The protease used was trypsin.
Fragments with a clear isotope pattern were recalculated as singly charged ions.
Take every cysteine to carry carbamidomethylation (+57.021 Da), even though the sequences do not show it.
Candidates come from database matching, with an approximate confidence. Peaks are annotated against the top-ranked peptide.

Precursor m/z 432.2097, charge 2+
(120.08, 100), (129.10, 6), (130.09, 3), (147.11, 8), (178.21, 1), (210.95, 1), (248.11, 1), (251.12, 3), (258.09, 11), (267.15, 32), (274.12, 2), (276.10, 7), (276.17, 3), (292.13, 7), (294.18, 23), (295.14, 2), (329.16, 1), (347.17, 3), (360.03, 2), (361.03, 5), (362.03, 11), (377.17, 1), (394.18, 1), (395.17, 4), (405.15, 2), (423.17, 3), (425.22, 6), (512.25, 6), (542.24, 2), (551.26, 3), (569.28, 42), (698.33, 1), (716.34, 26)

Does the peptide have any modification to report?
No modification to report.

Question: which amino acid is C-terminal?
Lysine, symbol K.

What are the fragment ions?
120.08 → Imm-F
129.10 → y1-H2O
130.09 → y1-NH3
147.11 → y1
258.09 → int GSM-H2O
267.15 → a2
274.12 → int FGS-H2O
276.10 → int GSM
276.17 → y2-H2O
292.13 → int FGS
294.18 → y2
295.14 → b2
423.17 → int FGSM
425.22 → y3
512.25 → y4
551.26 → y5-H2O
569.28 → y5
698.33 → y6-H2O
716.34 → y6

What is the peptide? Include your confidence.
FFGSMFK 0.99